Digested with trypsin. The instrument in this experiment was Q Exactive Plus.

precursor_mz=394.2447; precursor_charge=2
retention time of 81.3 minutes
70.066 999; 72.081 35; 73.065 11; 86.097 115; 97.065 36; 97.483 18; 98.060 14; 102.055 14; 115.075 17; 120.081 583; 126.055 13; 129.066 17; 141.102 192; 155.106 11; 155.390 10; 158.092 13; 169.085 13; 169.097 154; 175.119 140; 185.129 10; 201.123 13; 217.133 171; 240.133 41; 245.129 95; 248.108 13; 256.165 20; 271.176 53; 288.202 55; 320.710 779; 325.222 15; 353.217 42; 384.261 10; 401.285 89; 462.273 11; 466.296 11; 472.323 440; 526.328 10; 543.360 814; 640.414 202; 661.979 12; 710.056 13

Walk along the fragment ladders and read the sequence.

Precursor at m/z 394.2447 and 2+, hence neutral mass 786.475 Da.

y ions: C-terminus first, starting mass water plus a proton (19.018):
y1 175.119: +156.101 = R
y2 288.202: +113.083 = L/I
y3 401.285: +113.083 = L/I
y4 472.323: +71.038 = A
y5 543.360: +71.037 = A
y6 640.414: +97.054 = P
From the end of the y ladder to the whole peptide (MH+): 147.07 = F

Match = FPAAILR, mass (calc.) = 786.475 Da. These steps cannot tell L from I.

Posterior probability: 0.99
Fragment annotation:
  70.066 Imm-P
  86.097 Imm-L/I
  120.081 Imm-F
  141.102 int(PA-CO)
  158.092 y1-NH3
  169.097 int(PA)
  175.119 y1
  185.129 int(AI)
  217.133 a2
  240.133 int(PAA)
  245.129 b2
  256.165 int(AAI)
  271.176 y2-NH3
  288.202 y2
  320.710 y6^2
  353.217 int(PAAI)
  384.261 y3-NH3
  401.285 y3
  472.323 y4
  543.360 y5
  640.414 y6